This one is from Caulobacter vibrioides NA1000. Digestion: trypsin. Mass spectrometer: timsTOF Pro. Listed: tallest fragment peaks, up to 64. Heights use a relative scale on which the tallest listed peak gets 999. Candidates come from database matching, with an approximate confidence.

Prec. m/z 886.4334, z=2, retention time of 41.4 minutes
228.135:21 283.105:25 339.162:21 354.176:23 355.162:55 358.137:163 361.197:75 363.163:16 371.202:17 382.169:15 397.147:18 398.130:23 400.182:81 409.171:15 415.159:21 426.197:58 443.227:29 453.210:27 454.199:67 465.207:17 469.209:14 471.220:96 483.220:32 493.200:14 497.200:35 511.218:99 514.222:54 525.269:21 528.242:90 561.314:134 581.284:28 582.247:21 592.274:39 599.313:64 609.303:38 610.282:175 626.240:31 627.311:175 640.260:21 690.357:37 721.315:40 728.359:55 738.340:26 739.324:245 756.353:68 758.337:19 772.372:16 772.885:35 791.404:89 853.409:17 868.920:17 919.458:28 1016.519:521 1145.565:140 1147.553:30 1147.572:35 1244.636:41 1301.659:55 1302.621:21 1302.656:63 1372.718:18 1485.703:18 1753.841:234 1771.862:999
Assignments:
* 228.14 = internal-AGV
* 355.16 = internal-EPQ
* 358.14 = internal-DGNA
* 361.20 = y2
* 382.17 = b4-H2O
* 400.18 = b4
* 443.23 = a5
* 453.21 = b5-H2O
* 454.20 = b5-NH3
* 471.22 = b5
* 511.22 = b6-NH3
* 528.24 = b6
* 561.31 = y4
* 599.31 = a7
* 609.30 = b7-H2O
* 610.28 = b7-NH3
* 627.31 = b7
* 690.36 = y5
* 728.36 = a8
* 738.34 = b8-H2O
* 739.32 = b8-NH3
* 756.35 = b8
* 772.37 = y14++
* 791.40 = y6
* 853.41 = b9
* 919.46 = y7
* 1016.52 = y8
* 1145.57 = y9
* 1244.64 = y10
* 1301.66 = y11
* 1302.66 = y11 isotope
* 1771.86 = p
Sequence: LDGNAGVEPQTETVWR
Match probability: 99%
Not ruled out: none close
Chemical formula: C76H118N22O27
Bond coverage: 11 of 15
Protein match: Elongation factor G (fusA, B8H414)
Residues: 106-121
Cleavage: one end was not made by the enzyme
Order not fixed by the main ion series: L1-D2, G3-N4, T13-V14, W15-R16